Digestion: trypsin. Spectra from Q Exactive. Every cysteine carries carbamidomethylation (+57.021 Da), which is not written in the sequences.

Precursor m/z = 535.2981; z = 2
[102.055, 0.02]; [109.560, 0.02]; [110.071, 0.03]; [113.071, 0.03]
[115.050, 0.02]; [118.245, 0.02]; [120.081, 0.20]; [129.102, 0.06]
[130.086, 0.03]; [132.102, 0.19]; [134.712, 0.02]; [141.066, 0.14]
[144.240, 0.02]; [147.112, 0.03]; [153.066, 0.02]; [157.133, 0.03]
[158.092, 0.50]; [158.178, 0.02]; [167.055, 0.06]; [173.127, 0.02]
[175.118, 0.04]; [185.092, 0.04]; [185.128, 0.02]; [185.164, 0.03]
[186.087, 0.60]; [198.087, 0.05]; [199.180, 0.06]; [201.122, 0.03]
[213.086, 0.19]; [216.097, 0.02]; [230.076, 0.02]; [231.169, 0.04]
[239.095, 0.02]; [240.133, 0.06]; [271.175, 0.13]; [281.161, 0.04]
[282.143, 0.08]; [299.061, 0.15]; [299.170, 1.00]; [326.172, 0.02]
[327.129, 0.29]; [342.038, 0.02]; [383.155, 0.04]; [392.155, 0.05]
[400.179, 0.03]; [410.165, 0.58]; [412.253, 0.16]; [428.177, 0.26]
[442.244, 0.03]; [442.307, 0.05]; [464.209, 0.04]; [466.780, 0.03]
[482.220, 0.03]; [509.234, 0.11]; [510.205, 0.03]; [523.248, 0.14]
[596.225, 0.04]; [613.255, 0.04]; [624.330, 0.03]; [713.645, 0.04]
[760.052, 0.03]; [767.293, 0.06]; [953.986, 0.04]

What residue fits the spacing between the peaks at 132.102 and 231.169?
The residue matching the gap of 99.067 is valine (V), residue mass 99.068.

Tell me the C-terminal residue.
Leucine or isoleucine (L/I)

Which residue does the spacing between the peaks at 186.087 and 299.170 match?
Observed 113.083, residue mass 113.084, matched to leucine or isoleucine (L/I).

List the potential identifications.
NAIIPDNTVI 99%

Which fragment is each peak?
y1 +I at 132.102; y2 +V at 231.169; b2 +NA at 186.087; b3 +I at 299.170; b4 +I at 412.253; b6 +PD at 624.330; b3-H2O at 281.161; b3-NH3 at 282.143; a2 at 158.092; a3 at 271.175; int AI-CO at 157.133; int TV-CO at 173.127; int PD-CO at 185.092; int AI at 185.128; int NT-H2O at 198.087; int TV at 201.122; int PD at 213.086; int NT at 216.097; int DN at 230.076; int IPD at 326.172; int PDN at 327.129; int PDNT at 428.177

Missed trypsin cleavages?
No missed sites.

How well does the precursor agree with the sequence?
The calculated m/z equals 535.2980; accordingly, the error equals +0.1 ppm.

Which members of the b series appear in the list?
b2, b3, b4 and b6.

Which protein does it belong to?
Glucose-1-phosphate adenylyltransferase (HMPREF9195_01370, A0AA87TEV3, Treponema medium), residues 414 to 423.